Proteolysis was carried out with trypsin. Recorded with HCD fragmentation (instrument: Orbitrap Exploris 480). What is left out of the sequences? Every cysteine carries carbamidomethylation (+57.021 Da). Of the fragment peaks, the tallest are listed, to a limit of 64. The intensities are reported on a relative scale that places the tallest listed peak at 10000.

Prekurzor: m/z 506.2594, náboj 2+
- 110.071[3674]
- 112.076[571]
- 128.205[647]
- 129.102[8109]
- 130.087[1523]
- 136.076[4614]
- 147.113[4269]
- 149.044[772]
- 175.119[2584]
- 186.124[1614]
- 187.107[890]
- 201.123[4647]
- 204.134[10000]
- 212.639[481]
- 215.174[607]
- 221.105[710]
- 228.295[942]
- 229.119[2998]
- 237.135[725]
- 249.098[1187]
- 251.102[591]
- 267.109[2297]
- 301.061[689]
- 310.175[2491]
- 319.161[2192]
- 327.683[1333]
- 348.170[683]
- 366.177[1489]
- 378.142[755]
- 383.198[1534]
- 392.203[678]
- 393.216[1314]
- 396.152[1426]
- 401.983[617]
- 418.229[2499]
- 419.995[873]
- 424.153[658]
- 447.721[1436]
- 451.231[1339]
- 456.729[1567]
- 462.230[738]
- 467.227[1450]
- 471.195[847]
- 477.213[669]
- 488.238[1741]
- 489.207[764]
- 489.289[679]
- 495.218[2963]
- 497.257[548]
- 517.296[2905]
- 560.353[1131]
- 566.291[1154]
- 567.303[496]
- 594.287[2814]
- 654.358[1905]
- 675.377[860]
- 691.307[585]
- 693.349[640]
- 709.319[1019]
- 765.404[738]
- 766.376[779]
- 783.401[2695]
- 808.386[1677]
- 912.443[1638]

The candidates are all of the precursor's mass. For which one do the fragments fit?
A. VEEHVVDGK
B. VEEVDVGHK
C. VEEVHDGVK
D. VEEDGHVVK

A = VEEHVVDGK. Count of matched b and y ions: 16 for A, 8 for B, 11 for C and 8 for D.

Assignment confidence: 99%
Peak annotations:
* 147.113 = y1
* 204.134 = y2
* 319.161 = y3
* 418.229 = y4
* 517.296 = y5
* 654.358 = y6
* 327.683 = y6^2+
* 783.401 = y7
* 392.203 = y7^2+
* 912.443 = y8
* 456.729 = y8^2+
* 229.119 = b2
* 495.218 = b4
* 594.287 = b5
* 693.349 = b6
* 808.386 = b7
* 129.102 = y1-H2O
* 130.087 = y1-NH3
* 186.124 = y2-H2O
* 187.107 = y2-NH3
* 766.376 = y7-NH3
* 383.198 = y7-H2O^2+
* 447.721 = y8-H2O^2+
* 477.213 = b4-H2O
* 201.123 = a2
* 467.227 = a4
* 566.291 = a5
* 497.257 = p-H2O^2+
* 237.135 = internal HV
* 249.098 = internal EH-H2O
* 267.109 = internal EH
* 348.170 = internal EHV-H2O
* 366.177 = internal EHV
* 378.142 = internal EEH-H2O
* 396.152 = internal EEH
* 451.231 = internal HVVD
* 110.071 = imm H